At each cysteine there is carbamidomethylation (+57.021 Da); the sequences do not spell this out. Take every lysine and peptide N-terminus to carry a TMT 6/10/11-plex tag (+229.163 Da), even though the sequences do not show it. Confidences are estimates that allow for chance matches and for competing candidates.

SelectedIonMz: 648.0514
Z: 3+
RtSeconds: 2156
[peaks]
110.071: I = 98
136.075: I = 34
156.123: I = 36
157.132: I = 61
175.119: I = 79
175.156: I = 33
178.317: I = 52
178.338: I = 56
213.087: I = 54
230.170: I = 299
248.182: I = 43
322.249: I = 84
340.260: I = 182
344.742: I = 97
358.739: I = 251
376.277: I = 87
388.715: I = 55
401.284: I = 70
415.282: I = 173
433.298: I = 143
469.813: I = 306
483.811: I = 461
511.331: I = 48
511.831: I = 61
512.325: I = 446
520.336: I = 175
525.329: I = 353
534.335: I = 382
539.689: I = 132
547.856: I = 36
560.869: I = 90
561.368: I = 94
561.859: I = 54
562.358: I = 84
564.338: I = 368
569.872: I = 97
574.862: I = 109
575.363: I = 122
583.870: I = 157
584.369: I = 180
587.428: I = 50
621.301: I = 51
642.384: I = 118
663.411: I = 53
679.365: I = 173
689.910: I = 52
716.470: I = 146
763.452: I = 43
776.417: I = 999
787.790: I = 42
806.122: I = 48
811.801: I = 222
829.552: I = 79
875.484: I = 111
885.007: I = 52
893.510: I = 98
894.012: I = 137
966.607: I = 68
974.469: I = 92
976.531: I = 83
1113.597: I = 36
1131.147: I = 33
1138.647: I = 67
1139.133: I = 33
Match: KEIHTVPDMGK
Probability correct: 99%
Competing matches: none close
Modified residues: only the fixed ones | Elemental formula: C78[13C]12H151N18[15N]3O23S | Monoisotopic mass: 1941.1326 Da | Mass error: -0.1 ppm | Species: Homo sapiens
Fragment assignments: 110.071 imm(H) | 213.087 internal PD | 230.170 cleaved tag | 358.739 b2^2+ | 376.277 y1 | 388.715 y5^2+ | 415.282 b3^2+ | 433.298 y2 | 483.811 b4^2+ | 525.329 b5-18^2+ | 534.335 b5^2+ | 564.338 y3 | 574.862 b6-18^2+ | 575.363 b6-18^2+ 13C | 583.870 b6^2+ | 584.369 b6^2+ 13C | 587.428 b1 | 642.384 prec-17^3+ | 679.365 y4 | 689.910 b8^2+ | 716.470 b2 | 776.417 y5 | 829.552 b3 | 875.484 y6 | 966.607 b4 | 976.531 y7 | 1113.597 y8

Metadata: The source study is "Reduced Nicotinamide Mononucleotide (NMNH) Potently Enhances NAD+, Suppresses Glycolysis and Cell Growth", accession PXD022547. The specimen is from Homo sapiens. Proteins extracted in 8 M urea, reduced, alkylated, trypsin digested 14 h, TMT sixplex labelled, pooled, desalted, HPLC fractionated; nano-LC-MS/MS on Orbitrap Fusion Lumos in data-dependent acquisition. Sample details: material: cultured cells. Proteolysis: trypsin. For these measurements the instrument was Orbitrap Fusion Lumos and fragmentation was done by HCD.